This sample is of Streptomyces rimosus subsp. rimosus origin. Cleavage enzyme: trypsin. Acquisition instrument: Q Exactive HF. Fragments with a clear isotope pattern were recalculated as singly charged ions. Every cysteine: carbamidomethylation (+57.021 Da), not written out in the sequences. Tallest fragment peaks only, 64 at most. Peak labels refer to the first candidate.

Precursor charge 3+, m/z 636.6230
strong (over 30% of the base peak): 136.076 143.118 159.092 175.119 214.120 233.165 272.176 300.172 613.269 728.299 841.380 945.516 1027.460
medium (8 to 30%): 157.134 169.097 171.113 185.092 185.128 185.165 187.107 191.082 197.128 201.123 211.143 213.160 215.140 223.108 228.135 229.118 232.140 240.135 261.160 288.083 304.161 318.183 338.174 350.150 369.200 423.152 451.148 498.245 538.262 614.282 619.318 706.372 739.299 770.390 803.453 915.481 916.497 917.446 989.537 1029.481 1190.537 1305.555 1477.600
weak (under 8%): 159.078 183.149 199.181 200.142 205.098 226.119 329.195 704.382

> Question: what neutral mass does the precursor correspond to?
Neutral mass = 3 × (m/z − 1.00728) = 1906.847 Da.

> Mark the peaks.
175.119 y1 +R; 232.140 y2 +G; 369.200 y3 +H; 498.245 y4 +E; 613.269 y5 +D; 728.299 y6 +D; 841.380 y7 +I; 1027.460 y8 +W; 1305.555 y10 +DY; 1477.600 y12 +GD; 739.299 y12²⁺; 261.160 b2 +IF; 318.183 b3 +G; 300.172 b3-H2O; 233.165 a2; 143.118 internal-GI-CO; 171.113 internal-GI; 201.123 internal-ID-CO; 205.098 internal-FG; 228.135 internal-GIG; 229.118 internal-ID; 288.083 internal-GDD; 350.150 internal-YW; 451.148 internal-GDDY; 136.076 imm. Y; 159.092 imm. W

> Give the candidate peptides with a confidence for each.
IFGIGDDYWIDDEHGR
Probability: 99%

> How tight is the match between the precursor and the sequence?
m/z calculated: 636.6235. Resulting error: -0.7 ppm.

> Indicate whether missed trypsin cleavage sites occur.
There are none.

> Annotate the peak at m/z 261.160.
m/z 261.160 is due to b2, that is, the first 2 residues (IF), charge 1+.